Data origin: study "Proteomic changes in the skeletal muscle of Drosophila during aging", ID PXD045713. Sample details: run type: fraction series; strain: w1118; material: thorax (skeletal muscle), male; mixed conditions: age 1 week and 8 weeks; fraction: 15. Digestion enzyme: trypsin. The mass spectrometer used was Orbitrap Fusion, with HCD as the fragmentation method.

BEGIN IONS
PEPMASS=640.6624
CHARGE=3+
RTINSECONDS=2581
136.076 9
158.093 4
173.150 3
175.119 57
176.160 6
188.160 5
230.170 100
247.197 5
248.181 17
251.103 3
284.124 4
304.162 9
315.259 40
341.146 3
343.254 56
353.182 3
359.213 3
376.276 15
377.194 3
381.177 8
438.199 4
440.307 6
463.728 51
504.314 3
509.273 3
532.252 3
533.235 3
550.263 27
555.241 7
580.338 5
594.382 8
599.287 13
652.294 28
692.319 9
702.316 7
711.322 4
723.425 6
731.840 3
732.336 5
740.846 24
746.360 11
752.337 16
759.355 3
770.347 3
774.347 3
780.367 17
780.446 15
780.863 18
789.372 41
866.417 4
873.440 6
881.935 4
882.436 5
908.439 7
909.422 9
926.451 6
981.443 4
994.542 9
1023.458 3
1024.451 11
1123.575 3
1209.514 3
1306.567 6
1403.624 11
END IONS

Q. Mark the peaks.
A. 175.119: y1, 550.263: y4, 926.451: y7, 463.728: y7^2, 599.287: y10^2, 692.319: y12^2, 740.846: y13^2, 789.372: y14^2, 343.254: b1, 440.307: b2, 594.382: b4, 723.425: b5, 780.446: b6, 994.542: b8, 873.440: b14^2, 158.093: y1-NH3, 532.252: y4-H2O, 533.235: y4-NH3, 746.360: y6-NH3, 908.439: y7-H2O, 909.422: y7-NH3, 1023.458: y8-H2O, 1024.451: y8-NH3, 731.840: y13-H2O^2, 732.336: y13-NH3^2, 780.367: y14-H2O^2, 780.863: y14-NH3^2, 315.259: a1, 284.124: internal PGE, 341.146: internal PGEG, 377.194: internal YGR, 381.177: internal PPGE, 438.199: internal PPGEG, 555.241: internal PGEGVD, 136.076: imm. Y, 230.170: intact tag

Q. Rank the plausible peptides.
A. [TMT6plex]-LPPGEGVDYGRPYDR [90%]

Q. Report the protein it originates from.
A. No-mechanoreceptor potential A long isoform (nompA, Q9BMD5), residues 490 to 504.

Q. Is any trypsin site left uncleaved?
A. Zero missed sites.